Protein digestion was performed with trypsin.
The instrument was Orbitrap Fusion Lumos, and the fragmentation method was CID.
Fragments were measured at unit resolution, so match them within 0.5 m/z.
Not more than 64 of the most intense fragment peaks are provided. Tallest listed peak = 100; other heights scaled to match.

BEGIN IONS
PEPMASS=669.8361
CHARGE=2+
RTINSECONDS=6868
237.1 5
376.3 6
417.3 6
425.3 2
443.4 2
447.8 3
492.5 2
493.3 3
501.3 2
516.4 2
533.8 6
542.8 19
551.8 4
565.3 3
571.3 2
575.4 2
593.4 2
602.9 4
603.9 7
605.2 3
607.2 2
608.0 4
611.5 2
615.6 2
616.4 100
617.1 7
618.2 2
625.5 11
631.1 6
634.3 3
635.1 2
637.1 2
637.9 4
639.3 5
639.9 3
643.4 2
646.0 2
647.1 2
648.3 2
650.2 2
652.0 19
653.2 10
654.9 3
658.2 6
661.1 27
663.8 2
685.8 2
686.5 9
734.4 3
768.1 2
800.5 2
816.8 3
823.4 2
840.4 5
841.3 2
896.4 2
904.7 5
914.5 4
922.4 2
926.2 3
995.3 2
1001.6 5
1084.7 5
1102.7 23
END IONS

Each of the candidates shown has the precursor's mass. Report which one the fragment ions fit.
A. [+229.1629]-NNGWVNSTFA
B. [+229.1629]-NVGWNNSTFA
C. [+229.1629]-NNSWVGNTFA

The answer is [+229.1629]-NVGWNNSTFA, option B.

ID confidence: 0.99
Annotation: 661.1 is prec-18^2+; 1102.7 is b8; 653.2 is y6; 686.5 is b4; 1084.7 is b8-18; 237.1 is y2; 1001.6 is b7; 914.5 is b6; 443.4 is b2; 800.5 is b5